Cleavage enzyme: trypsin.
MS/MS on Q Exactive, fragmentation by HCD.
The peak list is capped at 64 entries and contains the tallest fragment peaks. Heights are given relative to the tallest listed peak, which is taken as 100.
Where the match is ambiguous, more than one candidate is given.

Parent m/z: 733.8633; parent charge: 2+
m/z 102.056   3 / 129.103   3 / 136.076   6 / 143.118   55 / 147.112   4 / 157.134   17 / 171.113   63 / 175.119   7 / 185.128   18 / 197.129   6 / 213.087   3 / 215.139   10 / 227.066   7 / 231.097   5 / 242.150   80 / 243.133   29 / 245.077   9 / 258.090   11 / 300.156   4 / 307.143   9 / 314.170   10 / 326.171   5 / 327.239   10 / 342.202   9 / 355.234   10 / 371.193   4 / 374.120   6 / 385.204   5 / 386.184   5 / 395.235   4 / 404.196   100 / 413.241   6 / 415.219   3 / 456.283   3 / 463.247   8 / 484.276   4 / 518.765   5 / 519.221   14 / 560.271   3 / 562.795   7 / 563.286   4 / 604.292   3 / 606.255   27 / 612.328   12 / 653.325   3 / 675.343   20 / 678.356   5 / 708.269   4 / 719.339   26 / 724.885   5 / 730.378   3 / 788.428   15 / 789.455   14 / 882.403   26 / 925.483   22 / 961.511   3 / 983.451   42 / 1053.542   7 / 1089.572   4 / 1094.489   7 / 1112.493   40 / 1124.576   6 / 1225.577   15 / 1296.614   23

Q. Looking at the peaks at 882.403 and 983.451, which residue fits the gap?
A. The spacing comes out at 101.048. That corresponds to threonine (T), residue mass 101.048.

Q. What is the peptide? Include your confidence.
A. AVALETYLSDPC(cam)K (prob. 0.99)

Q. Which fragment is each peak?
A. 147.112 y_1; 307.143 y_2; 404.196 y_3; 519.221 y_4; 606.255 y_5; 719.339 y_6; 882.403 y_7; 983.451 y_8; 1112.493 y_9; 1225.577 y_10; 1296.614 y_11; 171.113 b_2; 242.150 b_3; 355.234 b_4; 484.276 b_5; 129.103 y_1-H2O; 386.184 y_3-H2O; 1094.489 y_9-H2O; 604.292 y_10-H2O++; 730.378 b_7-H2O; 143.118 a_2; 327.239 a_4; 456.283 a_5; 157.134 internal AL-CO; 185.128 internal AL; 213.087 internal DP; 215.139 internal LE-CO; 231.097 internal ET; 243.133 internal LE; 258.090 internal PC(cam); 314.170 internal ALE; 413.241 internal VALE; 415.219 internal ALET; 102.056 immonium E; 136.076 immonium Y

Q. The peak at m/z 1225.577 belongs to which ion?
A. What appears at m/z 1225.577 is y_10, namely the last 10 residues (LETYLSDPCK), charge 1+.

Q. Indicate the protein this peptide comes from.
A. Apolipophorin (PSYICH_LOCUS3168, A0A9P0CET2), residues 504 to 516.